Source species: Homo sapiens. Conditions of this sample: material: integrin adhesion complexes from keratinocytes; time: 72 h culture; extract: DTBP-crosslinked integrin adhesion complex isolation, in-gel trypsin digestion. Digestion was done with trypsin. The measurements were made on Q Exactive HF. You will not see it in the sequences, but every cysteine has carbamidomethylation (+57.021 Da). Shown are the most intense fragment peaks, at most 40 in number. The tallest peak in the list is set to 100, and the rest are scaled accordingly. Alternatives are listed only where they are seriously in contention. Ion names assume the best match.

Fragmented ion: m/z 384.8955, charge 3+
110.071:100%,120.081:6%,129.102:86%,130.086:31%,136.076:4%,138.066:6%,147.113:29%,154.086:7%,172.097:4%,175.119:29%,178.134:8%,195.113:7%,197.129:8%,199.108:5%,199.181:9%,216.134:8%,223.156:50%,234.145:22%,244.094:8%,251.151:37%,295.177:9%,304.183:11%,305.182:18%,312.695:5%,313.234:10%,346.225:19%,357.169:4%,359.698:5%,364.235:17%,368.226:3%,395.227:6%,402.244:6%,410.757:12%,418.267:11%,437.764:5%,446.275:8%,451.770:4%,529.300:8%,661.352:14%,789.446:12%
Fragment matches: 110.07: imm. H; 129.10: y1-18; 130.09: y1-17; 147.11: y1; 216.13: y2-18; 223.16: a2; 234.15: y2; 244.09: int DQ; 251.15: b2; 295.18: b5-18^2+; 304.18: b5^2+; 305.18: y3; 346.23: b3-18; 359.70: b6-17^2+; 364.24: b3; 395.23: y7^2+; 418.27: y4; 451.77: y8^2+; 529.30: y5-17; 661.35: y6; 789.45: y7
Proposed peptide: HIIKDQLASK, probability 0.99
Share of listed intensity explained: 78%
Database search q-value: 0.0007
Cleavage: one end was not made by the enzyme
Residues whose order the peaks leave open: H1-I2